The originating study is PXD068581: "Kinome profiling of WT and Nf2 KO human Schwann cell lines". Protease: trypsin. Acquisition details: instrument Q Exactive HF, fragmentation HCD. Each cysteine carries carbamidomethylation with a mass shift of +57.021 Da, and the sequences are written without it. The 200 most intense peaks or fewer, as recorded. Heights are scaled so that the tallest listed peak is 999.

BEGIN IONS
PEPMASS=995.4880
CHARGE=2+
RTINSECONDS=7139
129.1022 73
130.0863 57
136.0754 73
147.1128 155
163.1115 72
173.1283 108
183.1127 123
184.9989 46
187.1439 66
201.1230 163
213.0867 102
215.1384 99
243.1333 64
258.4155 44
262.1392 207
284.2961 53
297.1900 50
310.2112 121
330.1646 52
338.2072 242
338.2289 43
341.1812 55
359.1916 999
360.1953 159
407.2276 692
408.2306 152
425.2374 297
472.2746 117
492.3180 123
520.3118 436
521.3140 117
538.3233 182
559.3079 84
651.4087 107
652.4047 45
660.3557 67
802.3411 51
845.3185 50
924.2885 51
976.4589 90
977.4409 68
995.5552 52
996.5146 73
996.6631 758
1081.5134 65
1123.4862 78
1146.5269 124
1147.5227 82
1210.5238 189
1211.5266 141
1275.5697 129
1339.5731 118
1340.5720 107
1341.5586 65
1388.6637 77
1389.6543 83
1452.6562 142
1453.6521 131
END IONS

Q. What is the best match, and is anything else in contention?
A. [-17.0265]-QIISILESM[+15.9949]SNDTSLPDK - 99%

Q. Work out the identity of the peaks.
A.
147.11 → y1
262.14 → y2
359.19 → y3
472.27 → y4
559.31 → y5
660.36 → y6
976.46 → y9
1123.49 → y10
1210.52 → y11
1339.57 → y12
1452.66 → y13
338.21 → b3
425.24 → b4
538.32 → b5
651.41 → b6
129.10 → y1-18
130.09 → y1-17
341.18 → y3-18
1146.53 → y11-64
1275.57 → y12-64
407.23 → b4-18
520.31 → b5-18
310.21 → a3
173.13 → int. IS-28
183.11 → int. IS-18
201.12 → int. IS
213.09 → int. PD
215.14 → int. LE-28
243.13 → int. LE
330.16 → int. LES
360.20 → y3 isotope
408.23 → b4-18 isotope
521.31 → b5-18 isotope
1147.52 → y11-64 isotope
1211.53 → y11 isotope
1340.57 → y12 isotope
1453.65 → y13 isotope

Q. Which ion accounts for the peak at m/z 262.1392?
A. The peak at m/z 262.1392 is y2: the last 2 residues (DK), charge 1+.